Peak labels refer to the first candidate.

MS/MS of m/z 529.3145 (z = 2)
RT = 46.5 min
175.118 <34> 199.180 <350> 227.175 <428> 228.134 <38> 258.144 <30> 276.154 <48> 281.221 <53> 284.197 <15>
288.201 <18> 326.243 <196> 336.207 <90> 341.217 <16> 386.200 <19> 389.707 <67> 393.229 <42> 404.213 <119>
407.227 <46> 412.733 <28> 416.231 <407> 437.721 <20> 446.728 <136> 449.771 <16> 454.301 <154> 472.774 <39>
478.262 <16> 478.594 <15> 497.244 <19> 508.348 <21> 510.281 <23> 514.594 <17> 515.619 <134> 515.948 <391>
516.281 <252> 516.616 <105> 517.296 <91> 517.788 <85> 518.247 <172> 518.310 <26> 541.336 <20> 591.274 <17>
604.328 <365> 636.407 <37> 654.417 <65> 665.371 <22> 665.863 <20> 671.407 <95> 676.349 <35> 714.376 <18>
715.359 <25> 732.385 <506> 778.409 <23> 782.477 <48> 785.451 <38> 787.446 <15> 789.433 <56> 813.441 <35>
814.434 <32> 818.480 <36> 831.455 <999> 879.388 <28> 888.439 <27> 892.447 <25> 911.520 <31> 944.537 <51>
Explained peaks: 276.154 y2 +EK, 404.213 y3 +Q, 517.296 y4 +I, 604.328 y5 +S, 732.385 y6 +Q, 831.455 y7 +V, 416.231 y7++, 944.537 y8 +L, 472.774 y8++, 227.175 b2 +IL, 326.243 b3 +V, 454.301 b4 +Q, 541.336 b5 +S, 654.417 b6 +I, 782.477 b7 +Q, 911.520 b8 +E, 258.144 y2-H2O, 386.200 y3-H2O, 714.376 y6-H2O, 715.359 y6-NH3, 813.441 y7-H2O, 814.434 y7-NH3, 407.227 y7-H2O++, 636.407 b6-H2O, 199.180 a2, 228.134 int(VQ), 341.217 int(LVQ)
Candidates, best first:
1) ILVQSIQEK [99%]
Modified residues: none
Elemental formula: C47H84N12O15
Monoisotopic mass: 1056.6179 Da
Intensity explained: 65%
Cleavages seen: 8 of 8
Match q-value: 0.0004
Neutral mass: 1056.614 Da
Stretches of unproven order: none

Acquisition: Proteins were proteolysed with trypsin. Note that the data were acquired on LTQ Orbitrap Velos with CID fragmentation.